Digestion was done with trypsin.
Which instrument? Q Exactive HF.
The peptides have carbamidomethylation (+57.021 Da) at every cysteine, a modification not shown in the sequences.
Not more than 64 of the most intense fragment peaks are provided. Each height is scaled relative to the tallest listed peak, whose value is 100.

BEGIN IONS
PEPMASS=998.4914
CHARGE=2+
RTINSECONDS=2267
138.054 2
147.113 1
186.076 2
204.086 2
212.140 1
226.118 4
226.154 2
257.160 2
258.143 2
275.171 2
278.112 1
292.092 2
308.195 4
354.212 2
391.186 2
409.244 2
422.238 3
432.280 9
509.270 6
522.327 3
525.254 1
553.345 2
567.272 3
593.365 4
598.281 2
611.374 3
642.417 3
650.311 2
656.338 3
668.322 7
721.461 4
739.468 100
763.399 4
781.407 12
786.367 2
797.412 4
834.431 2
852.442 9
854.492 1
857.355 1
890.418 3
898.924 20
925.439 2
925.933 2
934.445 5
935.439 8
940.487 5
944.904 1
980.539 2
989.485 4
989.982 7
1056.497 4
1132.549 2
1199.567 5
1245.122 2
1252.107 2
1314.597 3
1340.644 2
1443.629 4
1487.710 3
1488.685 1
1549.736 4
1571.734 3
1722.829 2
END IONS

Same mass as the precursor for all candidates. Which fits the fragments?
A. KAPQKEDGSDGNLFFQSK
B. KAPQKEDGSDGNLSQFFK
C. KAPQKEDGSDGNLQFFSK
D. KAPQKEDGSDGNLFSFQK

KAPQKEDGSDGNLFSFQK, labeled D. The b and y ion matches total 17 for A, 15 for B, 15 for C and 19 for D.

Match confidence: almost certain, 99%
Explained peaks: y16(2+) = 898.924, p-NH3(2+) = 989.982, y4 = 509.270, y11 = 1199.567, y8 = 940.487, y17(2+) = 934.445, y13 = 1443.629, b7 = 797.412, p-H2O(2+) = 989.485, b10 = 1056.497, y12 = 1314.597, y5 = 656.338, y3 = 422.238, y16-NH3(2+) = 890.418, y14 = 1571.734, b14 = 1487.710, y17-NH3(2+) = 925.933, internal-PQK = 354.212, y2 = 275.171, y2-NH3 = 258.143, y14(2+) = 786.367, b17(2+) = 925.439, internal-PQKED = 598.281, y2-H2O = 257.160, b5 = 553.345, b13 = 1340.644, y1 = 147.113